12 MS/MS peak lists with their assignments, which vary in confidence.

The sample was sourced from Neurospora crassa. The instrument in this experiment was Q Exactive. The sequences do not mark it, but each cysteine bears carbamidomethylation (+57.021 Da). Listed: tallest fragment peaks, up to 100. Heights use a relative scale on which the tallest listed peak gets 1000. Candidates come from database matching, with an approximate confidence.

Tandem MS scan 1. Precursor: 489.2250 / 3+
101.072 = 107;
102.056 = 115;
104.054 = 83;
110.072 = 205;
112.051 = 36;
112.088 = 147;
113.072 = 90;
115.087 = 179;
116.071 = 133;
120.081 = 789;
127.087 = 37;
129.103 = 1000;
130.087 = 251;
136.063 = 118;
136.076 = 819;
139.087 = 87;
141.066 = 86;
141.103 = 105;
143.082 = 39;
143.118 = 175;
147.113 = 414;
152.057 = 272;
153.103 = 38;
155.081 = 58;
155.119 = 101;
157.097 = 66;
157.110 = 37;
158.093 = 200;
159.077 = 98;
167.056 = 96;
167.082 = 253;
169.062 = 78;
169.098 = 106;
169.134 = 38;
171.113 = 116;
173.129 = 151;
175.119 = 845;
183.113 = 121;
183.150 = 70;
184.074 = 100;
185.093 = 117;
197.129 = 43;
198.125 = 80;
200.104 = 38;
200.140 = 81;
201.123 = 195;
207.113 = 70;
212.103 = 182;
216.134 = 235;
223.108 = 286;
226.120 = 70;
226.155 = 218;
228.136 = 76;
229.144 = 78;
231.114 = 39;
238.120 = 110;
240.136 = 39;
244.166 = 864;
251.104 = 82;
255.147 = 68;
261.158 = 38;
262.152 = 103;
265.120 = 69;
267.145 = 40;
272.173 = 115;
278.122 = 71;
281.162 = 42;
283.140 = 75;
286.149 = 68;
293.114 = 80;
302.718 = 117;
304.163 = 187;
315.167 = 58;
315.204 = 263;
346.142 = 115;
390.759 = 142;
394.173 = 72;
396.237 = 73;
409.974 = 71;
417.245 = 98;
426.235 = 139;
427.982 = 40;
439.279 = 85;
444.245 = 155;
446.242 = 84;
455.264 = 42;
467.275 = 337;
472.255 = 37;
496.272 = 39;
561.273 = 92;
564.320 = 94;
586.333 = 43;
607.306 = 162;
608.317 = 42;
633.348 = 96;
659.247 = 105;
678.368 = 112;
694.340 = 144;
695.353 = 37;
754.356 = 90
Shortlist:
1. SKT[+79.9663]FDLSYEAPK: 80%
2. S[+79.9663]KTFDLSYEAPK: 20%
Neutral mass: 1464.653 Da
What each peak is, assuming the first: immonium E at 102.056 | immonium F at 120.081 | y1-H2O at 129.103 | y1-NH3 at 130.087 | immonium Y at 136.076 | y1 at 147.113 | b2-H2O at 198.125 | b2 at 216.134 | y2-H2O at 226.155 | y2 at 244.166 | y5++ at 304.163 | y3 at 315.204 | y4-H2O at 426.235 | y4 at 444.245 | b4-H3PO4 at 446.242 | b5-H3PO4 at 561.273 | y5 at 607.306 | y5 isotope at 608.317 | b5 at 659.247 | y6 at 694.340 | y6 isotope at 695.353

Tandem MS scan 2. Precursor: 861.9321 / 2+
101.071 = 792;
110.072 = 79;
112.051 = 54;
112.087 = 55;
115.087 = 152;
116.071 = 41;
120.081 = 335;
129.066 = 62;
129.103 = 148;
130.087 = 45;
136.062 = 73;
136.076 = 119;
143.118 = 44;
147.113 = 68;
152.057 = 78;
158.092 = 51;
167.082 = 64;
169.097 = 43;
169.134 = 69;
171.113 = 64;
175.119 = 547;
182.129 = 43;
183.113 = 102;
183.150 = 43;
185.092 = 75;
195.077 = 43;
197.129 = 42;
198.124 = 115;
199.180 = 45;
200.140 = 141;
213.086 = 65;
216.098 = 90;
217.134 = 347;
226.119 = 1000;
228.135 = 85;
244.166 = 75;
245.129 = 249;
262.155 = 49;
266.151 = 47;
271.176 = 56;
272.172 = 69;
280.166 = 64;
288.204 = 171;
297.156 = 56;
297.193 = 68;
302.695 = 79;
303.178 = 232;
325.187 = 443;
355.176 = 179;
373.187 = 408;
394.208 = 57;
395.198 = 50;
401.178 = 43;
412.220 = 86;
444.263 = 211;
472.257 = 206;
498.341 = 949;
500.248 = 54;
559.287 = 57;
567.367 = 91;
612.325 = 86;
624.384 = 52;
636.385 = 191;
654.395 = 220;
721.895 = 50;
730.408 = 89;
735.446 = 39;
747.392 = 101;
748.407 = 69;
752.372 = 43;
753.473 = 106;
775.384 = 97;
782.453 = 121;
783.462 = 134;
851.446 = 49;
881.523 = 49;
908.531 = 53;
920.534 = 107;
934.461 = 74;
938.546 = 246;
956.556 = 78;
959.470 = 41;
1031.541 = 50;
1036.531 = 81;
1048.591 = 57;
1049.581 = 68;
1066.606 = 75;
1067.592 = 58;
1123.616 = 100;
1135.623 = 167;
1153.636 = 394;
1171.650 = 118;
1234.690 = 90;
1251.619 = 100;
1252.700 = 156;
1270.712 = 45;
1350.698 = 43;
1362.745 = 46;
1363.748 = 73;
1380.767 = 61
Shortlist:
1. FPQVSQGQVSS[+79.9663]PIIR: 95%
2. FPQVSQGQVS[+79.9663]SPIIR: 5%
Monoisotopic mass: 1721.8502 Da | Error: -0.3 ppm | Neutral mass: 1721.850 Da
What each peak is, assuming the first: immonium Q at 101.071 | immonium R-NH3 at 112.087 | immonium F at 120.081 | y1-NH3 at 158.092 | y1 at 175.119 | int. PQ-CO at 198.124 | int. QV-CO at 200.140 | int. SQ at 216.098 | a2 at 217.134 | int. PQ at 226.119 | int. QV at 228.135 | b2 at 245.129 | y2-NH3 at 271.176 | y2 at 288.204 | int. PQV at 325.187 | b3-H2O at 355.176 | b3 at 373.187 | int. SQGQ at 401.178 | int. PQVS at 412.220 | a4 at 444.263 | b4 at 472.257 | y4 at 498.341 | b5 at 559.287 | y5-H3PO4 at 567.367 | y6-H3PO4 at 654.395 | y6 at 752.372 | y7 at 851.446 | y8-H3PO4 at 881.523 | y9-H3PO4 at 938.546 | y9 at 1036.531 | y10-H3PO4 at 1066.606 | y10-H3PO4 isotope at 1067.592 | y11-H3PO4 at 1153.636 | y11 at 1251.619 | y12-H3PO4 at 1252.700 | y13-H3PO4 at 1380.767

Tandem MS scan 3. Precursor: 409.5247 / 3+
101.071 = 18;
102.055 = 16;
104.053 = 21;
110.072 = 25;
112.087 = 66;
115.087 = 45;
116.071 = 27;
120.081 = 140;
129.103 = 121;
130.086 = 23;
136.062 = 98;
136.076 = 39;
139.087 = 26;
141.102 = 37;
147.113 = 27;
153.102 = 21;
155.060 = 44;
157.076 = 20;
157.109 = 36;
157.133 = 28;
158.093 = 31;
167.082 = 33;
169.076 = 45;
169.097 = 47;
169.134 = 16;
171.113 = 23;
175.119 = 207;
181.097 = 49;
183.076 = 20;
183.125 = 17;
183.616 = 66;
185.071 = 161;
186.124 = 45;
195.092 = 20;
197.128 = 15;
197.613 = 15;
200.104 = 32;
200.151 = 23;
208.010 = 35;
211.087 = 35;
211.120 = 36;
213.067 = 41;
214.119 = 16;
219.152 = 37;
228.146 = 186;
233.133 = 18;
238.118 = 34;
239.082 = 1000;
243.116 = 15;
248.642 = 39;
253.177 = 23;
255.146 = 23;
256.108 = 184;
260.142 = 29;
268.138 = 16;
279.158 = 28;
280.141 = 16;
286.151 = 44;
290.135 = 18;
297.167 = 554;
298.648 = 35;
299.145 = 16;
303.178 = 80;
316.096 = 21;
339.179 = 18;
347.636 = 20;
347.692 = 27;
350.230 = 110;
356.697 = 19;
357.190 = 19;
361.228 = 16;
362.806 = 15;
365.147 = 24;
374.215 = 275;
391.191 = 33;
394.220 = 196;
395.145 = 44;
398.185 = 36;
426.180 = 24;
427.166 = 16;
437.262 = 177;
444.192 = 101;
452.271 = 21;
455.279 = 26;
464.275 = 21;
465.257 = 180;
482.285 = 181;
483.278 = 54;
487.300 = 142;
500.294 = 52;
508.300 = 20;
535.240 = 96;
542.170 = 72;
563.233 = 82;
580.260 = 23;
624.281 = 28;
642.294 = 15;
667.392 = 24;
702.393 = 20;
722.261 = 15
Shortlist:
1. KMS[+79.9663]DPTLAQR: 98%
Monoisotopic mass: 1225.5526 Da | Error: -0.3 ppm | Neutral mass: 1225.552 Da
What each peak is: immonium Q at 101.071 | immonium M at 104.053 | immonium R-NH3 at 112.087 | y1-H2O at 157.109 | y1-NH3 at 158.093 | y1 at 175.119 | b2-NH3 at 243.116 | b2 at 260.142 | y2-NH3 at 286.151 | y2 at 303.178 | y3-NH3 at 357.190 | y3 at 374.215 | b4-H3PO4 at 444.192 | y4 at 487.300 | b4 at 542.170 | b6-H3PO4 at 642.294 | y6-H2O at 667.392 | b6-H2O at 722.261

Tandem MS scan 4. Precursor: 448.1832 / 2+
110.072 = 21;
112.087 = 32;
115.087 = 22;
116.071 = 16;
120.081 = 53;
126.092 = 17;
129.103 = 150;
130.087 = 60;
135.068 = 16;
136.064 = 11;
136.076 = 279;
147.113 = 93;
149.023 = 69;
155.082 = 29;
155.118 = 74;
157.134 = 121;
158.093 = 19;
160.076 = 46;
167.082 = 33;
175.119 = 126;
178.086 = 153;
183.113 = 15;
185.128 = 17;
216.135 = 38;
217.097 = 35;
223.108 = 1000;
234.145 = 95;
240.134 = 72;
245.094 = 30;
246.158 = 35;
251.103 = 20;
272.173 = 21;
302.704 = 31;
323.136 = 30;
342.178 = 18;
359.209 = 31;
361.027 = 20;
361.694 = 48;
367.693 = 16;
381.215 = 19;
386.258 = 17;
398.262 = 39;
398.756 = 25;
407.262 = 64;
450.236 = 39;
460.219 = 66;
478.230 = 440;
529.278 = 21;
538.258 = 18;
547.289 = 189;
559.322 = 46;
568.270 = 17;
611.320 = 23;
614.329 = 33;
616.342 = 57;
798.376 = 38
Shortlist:
1. SYPS[+79.9663]FSK: 90%
2. S[+79.9663]YPSFSK: 5%
Monoisotopic mass: 894.3525 Da | Error: -0.7 ppm | Neutral mass: 894.352 Da
What each peak is, assuming the first: immonium F at 120.081 | y1-H2O at 129.103 | y1-NH3 at 130.087 | immonium Y at 136.076 | y1 at 147.113 | y2-H2O at 216.135 | a2 at 223.108 | y2 at 234.145 | b2 at 251.103 | y5++ at 323.136 | y3 at 381.215 | y4-H3PO4 at 450.236 | y5-H3PO4 at 547.289

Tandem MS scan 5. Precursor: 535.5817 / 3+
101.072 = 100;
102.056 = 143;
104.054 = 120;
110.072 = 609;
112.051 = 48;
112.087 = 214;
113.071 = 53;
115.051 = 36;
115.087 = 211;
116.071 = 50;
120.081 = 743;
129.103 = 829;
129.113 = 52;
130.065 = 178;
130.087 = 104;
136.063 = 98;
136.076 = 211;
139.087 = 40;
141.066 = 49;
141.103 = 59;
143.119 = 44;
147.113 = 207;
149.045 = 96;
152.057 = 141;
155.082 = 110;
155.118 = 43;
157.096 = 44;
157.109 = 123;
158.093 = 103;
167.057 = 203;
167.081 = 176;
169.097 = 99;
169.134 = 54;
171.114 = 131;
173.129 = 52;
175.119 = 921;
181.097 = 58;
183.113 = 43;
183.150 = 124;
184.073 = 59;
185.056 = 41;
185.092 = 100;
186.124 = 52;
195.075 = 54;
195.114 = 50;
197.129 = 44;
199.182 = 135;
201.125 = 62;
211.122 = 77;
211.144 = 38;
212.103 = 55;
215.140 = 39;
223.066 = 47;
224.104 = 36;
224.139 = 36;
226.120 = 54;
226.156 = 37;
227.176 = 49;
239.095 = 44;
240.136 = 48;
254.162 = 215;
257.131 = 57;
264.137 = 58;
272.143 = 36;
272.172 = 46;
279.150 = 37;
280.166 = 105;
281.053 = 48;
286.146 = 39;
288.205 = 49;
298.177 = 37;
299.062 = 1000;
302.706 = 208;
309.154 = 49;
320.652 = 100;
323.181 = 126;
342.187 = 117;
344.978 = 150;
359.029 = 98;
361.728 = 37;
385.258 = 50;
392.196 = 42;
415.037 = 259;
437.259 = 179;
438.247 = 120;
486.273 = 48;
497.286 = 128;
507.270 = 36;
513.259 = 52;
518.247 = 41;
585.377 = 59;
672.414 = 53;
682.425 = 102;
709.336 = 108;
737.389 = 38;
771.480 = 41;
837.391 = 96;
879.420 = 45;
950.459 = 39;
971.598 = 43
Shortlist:
1. RPS[+79.9663]PHLQYQNER: 99%
Monoisotopic mass: 1603.7257 Da | Error: -1.5 ppm | Neutral mass: 1603.723 Da
What each peak is: immonium Q at 101.072 | immonium E at 102.056 | immonium H at 110.072 | immonium R-NH3 at 112.087 | a1 at 129.113 | immonium Y at 136.076 | y1-H2O at 157.109 | y1-NH3 at 158.093 | y1 at 175.119 | b2 at 254.162 | b5-H3PO4++ at 279.150 | y2-H2O at 286.146 | b3-H3PO4 at 323.181 | y5 at 709.336 | y6 at 837.391 | y7 at 950.459

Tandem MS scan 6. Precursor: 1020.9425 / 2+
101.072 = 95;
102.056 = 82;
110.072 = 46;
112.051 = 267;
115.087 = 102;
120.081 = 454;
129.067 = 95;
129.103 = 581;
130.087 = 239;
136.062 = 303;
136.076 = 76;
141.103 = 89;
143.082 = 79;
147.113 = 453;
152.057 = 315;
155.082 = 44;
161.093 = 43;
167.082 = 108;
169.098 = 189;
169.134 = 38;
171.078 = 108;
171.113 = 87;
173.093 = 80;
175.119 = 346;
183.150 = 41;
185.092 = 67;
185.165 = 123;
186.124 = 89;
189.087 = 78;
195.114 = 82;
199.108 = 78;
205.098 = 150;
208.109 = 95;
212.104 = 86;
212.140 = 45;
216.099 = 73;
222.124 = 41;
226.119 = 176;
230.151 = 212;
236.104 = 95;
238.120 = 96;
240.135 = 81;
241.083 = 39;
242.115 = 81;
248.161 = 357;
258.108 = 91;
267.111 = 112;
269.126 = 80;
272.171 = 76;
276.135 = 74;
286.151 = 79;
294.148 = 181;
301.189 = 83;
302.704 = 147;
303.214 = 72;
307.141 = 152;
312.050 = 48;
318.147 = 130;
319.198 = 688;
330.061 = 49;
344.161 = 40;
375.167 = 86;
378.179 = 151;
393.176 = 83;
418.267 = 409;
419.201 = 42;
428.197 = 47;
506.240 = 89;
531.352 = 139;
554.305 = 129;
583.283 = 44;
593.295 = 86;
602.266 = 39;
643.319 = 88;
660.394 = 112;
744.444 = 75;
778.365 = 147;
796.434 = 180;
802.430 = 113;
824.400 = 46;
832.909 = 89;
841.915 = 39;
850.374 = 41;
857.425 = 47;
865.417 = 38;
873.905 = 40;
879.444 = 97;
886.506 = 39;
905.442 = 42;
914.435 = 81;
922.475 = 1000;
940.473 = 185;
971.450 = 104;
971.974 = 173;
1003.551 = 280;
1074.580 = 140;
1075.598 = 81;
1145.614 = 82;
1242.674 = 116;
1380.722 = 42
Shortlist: no peptide assigned
Neutral mass: 2039.870 Da

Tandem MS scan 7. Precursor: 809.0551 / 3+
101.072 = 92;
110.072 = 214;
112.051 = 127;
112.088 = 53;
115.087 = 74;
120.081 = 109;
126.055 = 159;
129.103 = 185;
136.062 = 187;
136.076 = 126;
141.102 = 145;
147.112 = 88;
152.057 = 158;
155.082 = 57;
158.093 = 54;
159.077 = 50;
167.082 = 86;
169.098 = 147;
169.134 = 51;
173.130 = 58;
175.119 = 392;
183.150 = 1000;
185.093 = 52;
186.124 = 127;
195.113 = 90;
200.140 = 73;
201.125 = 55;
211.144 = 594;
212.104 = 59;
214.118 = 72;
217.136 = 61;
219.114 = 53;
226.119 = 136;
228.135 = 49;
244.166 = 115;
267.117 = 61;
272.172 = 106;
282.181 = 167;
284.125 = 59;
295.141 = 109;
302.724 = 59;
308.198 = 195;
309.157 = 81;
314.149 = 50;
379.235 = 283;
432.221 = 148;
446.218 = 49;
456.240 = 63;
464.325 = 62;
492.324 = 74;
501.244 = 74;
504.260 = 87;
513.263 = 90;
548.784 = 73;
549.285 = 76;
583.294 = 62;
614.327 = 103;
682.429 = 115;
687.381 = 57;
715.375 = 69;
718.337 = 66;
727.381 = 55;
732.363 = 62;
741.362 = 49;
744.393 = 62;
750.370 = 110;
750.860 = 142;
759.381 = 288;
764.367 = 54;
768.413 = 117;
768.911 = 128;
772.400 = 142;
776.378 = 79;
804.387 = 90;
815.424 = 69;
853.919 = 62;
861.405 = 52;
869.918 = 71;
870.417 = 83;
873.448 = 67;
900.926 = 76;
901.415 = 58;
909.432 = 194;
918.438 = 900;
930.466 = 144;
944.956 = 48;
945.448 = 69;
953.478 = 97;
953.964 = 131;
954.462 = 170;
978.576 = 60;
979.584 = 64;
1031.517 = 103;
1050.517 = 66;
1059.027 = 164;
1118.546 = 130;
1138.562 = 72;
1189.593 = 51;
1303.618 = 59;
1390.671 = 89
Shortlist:
1. LPPIAPPNHSNASTGTGTLS[+79.9663]AGER: 98%
Monoisotopic mass: 2424.1435 Da | Error: +0.0 ppm | Neutral mass: 2424.143 Da
What each peak is: immonium H at 110.072 | immonium R-NH3 at 112.088 | int. AP-CO at 141.102 | y1-NH3 at 158.093 | int. AS at 159.077 | int. AP at 169.098 | y1 at 175.119 | a2 at 183.150 | int. PP at 195.113 | b2 at 211.144 | int. PN at 212.104 | int. PIA at 282.181 | b3 at 308.198 | int. PPN at 309.157 | int. PPIA at 379.235 | y4 at 432.221 | int. PPNH at 446.218 | a5 at 464.325 | b5 at 492.324 | y5-H3PO4 at 501.244 | y6-H3PO4 at 614.327 | y7-H3PO4 at 715.375 | y16-H3PO4++ at 764.367 | y8-H3PO4 at 772.400 | y18-H3PO4++ at 869.918 | y18-H3PO4++ isotope at 870.417 | y9-H3PO4 at 873.448 | y19-H3PO4++ at 918.438 | y10-H3PO4 at 930.466 | y20-H3PO4++ at 953.964 | y20-H3PO4++ isotope at 954.462 | y11-H3PO4 at 1031.517 | y22-H3PO4++ at 1059.027 | y12-H3PO4 at 1118.546 | y13-H3PO4 at 1189.593 | y14-H3PO4 at 1303.618

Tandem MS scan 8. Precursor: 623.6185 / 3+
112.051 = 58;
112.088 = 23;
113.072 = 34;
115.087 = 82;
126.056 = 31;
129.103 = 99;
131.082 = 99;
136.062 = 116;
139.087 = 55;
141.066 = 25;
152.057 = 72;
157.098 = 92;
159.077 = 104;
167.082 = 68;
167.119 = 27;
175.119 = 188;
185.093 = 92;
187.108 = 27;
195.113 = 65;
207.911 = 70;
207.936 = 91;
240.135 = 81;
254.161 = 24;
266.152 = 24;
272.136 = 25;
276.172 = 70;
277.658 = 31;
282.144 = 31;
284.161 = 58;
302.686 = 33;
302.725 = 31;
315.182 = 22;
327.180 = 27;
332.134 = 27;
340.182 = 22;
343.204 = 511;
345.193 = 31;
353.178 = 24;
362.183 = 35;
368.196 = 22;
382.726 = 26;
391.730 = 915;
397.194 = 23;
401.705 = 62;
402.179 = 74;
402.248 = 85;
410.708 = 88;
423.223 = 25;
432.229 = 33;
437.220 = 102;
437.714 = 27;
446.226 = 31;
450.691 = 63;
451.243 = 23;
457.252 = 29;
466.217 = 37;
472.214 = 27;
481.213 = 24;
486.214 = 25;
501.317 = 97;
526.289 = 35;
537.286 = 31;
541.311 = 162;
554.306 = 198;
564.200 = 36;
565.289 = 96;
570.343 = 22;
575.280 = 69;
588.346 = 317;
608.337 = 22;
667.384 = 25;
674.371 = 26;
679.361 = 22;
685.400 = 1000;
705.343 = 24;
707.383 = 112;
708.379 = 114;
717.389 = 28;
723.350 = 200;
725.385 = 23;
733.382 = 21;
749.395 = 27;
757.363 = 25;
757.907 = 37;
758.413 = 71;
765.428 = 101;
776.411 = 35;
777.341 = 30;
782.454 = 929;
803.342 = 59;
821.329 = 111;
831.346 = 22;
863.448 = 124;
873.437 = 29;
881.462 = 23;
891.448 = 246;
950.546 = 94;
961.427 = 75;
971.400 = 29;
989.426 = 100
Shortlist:
1. GTVS[+79.9663]GRNS[+79.9663]PAPPSVLNR: 85%
2. GT[+79.9663]VSGRNS[+79.9663]PAPPSVLNR: 15%
Monoisotopic mass: 1867.8343 Da | Error: -0.3 ppm | Neutral mass: 1867.834 Da
What each peak is, assuming the first: immonium R-NH3 at 112.088 | a2 at 131.082 | b2-H2O at 141.066 | int. PS-CO at 157.098 | b2 at 159.077 | int. PS-H2O at 167.082 | int. PP-CO at 167.119 | y1 at 175.119 | int. PS at 185.093 | int. SV at 187.108 | int. PP at 195.113 | b3-H2O at 240.135 | int. PAP at 266.152 | y2-NH3 at 272.136 | int. PPS at 282.144 | int. PSV at 284.161 | y6++ at 343.204 | int. APPS at 353.178 | y7-H2O++ at 382.726 | y7++ at 391.730 | y3 at 402.248 | y4 at 501.317 | y5-H2O at 570.343 | y5 at 588.346 | int. PPSVLN at 608.337 | y6-H2O at 667.384 | y6 at 685.400 | y14-H3PO4++ at 757.363 | y7-NH3 at 765.428 | y7 at 782.454 | b8-H3PO4 at 821.329 | y9 at 950.546 | b10-H3PO4 at 989.426

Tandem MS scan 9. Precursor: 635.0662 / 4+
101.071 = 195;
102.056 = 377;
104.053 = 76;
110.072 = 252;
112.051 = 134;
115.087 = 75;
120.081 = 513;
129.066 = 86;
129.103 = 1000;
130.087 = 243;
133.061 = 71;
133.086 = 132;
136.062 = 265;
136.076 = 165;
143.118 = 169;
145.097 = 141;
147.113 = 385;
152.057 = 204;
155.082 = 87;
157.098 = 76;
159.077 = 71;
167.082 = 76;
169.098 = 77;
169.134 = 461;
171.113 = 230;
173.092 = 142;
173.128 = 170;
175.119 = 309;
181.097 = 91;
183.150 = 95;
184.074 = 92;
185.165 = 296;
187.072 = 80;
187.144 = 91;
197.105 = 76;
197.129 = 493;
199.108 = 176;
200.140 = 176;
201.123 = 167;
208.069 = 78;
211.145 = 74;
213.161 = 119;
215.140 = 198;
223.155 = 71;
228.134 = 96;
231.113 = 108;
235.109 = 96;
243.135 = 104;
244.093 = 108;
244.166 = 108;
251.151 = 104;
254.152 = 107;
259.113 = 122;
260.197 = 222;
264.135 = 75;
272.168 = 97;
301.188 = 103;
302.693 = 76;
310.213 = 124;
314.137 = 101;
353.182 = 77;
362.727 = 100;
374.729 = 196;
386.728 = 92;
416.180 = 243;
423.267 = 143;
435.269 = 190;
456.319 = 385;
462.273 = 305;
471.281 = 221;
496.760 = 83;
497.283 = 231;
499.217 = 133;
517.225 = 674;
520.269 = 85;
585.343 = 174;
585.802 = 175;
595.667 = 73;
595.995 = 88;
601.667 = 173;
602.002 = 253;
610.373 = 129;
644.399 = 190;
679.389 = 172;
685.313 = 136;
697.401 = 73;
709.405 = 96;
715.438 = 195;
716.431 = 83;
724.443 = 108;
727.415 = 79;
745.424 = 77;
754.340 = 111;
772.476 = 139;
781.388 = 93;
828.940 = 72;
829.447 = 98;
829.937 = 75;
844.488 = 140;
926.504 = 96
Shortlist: no confident match
Neutral mass: 2536.236 Da

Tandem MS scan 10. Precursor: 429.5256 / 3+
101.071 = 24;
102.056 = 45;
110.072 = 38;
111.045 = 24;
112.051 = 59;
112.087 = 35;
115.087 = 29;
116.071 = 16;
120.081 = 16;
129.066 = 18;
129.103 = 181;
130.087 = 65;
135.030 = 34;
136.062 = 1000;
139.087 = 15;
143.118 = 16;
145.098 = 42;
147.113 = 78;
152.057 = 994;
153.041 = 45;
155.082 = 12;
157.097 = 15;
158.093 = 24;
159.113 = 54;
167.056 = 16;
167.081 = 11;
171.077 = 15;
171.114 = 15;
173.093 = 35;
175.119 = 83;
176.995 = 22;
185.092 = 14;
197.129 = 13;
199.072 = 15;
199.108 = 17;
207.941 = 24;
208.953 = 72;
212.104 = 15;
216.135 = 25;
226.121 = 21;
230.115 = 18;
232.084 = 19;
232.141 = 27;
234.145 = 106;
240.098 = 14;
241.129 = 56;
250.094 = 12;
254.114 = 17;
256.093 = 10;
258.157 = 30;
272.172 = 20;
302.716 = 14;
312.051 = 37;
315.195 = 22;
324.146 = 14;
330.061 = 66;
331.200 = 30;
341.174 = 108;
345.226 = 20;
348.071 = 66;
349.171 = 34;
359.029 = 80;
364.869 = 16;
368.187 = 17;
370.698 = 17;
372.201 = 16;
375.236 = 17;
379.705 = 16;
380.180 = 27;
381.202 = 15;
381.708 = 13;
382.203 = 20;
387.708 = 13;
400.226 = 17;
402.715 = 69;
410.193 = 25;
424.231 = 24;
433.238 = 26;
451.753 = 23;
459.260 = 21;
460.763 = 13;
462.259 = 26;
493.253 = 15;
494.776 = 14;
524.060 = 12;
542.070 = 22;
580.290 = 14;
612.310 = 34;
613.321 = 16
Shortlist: none found
Neutral mass: 1285.555 Da

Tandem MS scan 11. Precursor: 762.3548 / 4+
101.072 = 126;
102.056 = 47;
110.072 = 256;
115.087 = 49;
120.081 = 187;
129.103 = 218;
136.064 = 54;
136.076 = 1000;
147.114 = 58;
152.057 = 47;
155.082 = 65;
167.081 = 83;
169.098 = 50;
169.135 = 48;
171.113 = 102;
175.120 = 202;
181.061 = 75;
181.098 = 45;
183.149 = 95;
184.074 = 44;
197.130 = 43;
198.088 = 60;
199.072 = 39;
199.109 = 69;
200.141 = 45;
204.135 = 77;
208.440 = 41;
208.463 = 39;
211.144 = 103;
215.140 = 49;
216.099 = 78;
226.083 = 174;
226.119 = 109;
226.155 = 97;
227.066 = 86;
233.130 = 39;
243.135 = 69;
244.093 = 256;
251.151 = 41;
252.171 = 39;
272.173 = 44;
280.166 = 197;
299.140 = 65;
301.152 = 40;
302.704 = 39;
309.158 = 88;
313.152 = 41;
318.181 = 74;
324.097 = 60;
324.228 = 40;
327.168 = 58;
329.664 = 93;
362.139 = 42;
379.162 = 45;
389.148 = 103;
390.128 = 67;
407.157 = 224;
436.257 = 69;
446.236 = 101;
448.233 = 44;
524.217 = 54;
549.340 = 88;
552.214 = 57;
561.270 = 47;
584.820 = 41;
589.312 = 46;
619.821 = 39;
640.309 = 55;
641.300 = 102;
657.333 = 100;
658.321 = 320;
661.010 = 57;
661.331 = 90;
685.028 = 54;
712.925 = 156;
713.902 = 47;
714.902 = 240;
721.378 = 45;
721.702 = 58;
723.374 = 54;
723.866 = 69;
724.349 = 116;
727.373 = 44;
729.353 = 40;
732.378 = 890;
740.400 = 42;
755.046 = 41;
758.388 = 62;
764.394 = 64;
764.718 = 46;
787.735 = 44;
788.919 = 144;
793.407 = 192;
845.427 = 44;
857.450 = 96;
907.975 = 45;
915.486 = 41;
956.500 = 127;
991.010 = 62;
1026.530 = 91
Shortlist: unidentified
Neutral mass: 3045.390 Da

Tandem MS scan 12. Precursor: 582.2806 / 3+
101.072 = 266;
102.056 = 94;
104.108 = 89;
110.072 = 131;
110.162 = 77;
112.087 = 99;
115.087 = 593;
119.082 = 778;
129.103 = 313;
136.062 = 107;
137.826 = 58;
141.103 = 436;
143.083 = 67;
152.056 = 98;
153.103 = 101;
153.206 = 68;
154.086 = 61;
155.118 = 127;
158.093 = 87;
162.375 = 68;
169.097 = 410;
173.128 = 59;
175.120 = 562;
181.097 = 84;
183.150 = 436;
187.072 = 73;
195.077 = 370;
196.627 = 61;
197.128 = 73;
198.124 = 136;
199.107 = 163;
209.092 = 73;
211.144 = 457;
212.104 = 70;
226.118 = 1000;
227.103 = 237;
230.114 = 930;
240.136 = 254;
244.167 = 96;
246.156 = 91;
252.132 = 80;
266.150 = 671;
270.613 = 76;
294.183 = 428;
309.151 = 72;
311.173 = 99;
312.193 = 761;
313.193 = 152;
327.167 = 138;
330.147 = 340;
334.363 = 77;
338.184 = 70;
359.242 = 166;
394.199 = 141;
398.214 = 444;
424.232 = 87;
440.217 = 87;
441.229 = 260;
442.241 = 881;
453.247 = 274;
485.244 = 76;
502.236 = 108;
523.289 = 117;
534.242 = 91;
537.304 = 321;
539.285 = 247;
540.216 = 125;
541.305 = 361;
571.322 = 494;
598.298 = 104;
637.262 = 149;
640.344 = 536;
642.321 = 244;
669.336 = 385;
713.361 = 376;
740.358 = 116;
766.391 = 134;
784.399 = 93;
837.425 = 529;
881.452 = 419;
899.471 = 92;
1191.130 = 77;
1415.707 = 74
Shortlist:
1. TQPLTPQPAAAEPTS[+79.9663]R: 70%
2. TQPLTPQPAAAEPT[+79.9663]SR: 30%
Neutral mass: 1743.820 Da
What each peak is, assuming the first: immonium Q at 101.072 | immonium E at 102.056 | immonium R-NH3 at 112.087 | y1-NH3 at 158.093 | y1 at 175.120 | b2-H2O at 212.104 | b2 at 230.114 | int. PAA at 240.136 | y4++ at 270.613 | int. PLT-H2O at 294.183 | b3-H2O at 309.151 | int. PAAA at 311.173 | int. PLT at 312.193 | int. PLT isotope at 313.193 | b3 at 327.167 | int. PAAAE at 440.217 | y9-H3PO4++ at 441.229 | y4-H3PO4 at 442.241 | b5-H2O at 523.289 | int. PLTPQ at 537.304 | y4 at 540.216 | b5 at 541.305 | y6-H3PO4 at 642.321 | y7-H3PO4 at 713.361 | y8-H3PO4 at 784.399 | y9-H3PO4 at 881.452